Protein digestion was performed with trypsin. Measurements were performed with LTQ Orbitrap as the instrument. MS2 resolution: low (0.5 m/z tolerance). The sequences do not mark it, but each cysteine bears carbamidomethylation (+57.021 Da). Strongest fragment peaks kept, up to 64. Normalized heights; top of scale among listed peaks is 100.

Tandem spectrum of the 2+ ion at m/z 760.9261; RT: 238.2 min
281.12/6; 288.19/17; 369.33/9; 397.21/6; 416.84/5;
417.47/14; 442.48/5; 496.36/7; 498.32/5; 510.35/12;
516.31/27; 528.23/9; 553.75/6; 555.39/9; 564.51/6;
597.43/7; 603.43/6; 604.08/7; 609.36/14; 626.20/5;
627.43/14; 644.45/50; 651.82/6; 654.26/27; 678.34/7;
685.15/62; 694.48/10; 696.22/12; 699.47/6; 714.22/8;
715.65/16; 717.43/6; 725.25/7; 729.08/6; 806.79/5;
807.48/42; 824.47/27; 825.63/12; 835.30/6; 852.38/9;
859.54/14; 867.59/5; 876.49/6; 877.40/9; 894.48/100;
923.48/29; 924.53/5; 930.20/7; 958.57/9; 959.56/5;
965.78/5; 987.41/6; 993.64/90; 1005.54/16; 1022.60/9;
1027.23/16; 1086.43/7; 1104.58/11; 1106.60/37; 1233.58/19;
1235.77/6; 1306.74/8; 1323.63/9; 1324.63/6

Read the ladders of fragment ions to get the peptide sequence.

The precursor ion at m/z 760.9261 carries charge 2+, so its neutral mass is 1519.838 Da.

y ladder, starting at 19.018 for water plus a proton, read from the C-terminus:
y2 288.19: +269.17 = a mass that would fit L/I + R
y4 516.31: +228.12 = a mass that would fit D + L/I, or E + V, or M + P, or N + N
y5 644.45: +128.14 = K/Q
y6 807.48: +163.03 = Y
y7 894.48: +87.00 = S
y8 993.64: +99.16 = V
y9 1106.60: +112.96 = L/I
y10 1235.77: +129.17 = E
y11 1306.74: +70.97 = A
Last y -> MH+ (whole peptide): 214.10 = a mass that would fit D + V, or L/I + T

b series, read from the N-terminus, starting from a proton (1.007):
b ion 528.23: +527.22 = residues left unassigned
b ion 627.43: +99.20 = V
b ion 877.40: +249.97 = a mass that would fit H + L/I, or S + Y
b ion 1005.54: +128.14 = K/Q
b ion 1104.58: +99.04 = V
b ion 1233.58: +129.00 = E
Between the last b ion and the whole peptide (MH+ - H2O): 269.25 = a mass that would fit L/I + R

What the steps support is <214.10>AELVSY(K/Q)VE<269.17>; they leave the rest open. Leu and Ile weigh the same, so both are written L.

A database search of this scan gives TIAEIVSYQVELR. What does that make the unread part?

214.10 Da is TI, whose residues add up to 214.132.
269.17 Da is LR, whose residues add up to 269.185.
The whole peptide comes to 1519.825 Da, against 1519.838 measured.

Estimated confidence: firm, 99%
Fragment matches:
mz,ion
288.19,y(2)
516.31,y(4)
644.45,y(5)
807.48,y(6)
894.48,y(7)
993.64,y(8)
1106.60,y(9)
553.75,y(9)(2+)
1235.77,y(10)
1306.74,y(11)
528.23,b(5)
627.43,b(6)
877.40,b(8)
1005.54,b(9)
1104.58,b(10)
1233.58,b(11)
498.32,y(4)-H2O
876.49,y(7)-H2O
397.21,b(4)-H2O
510.35,b(5)-H2O
609.36,b(6)-H2O
859.54,b(8)-H2O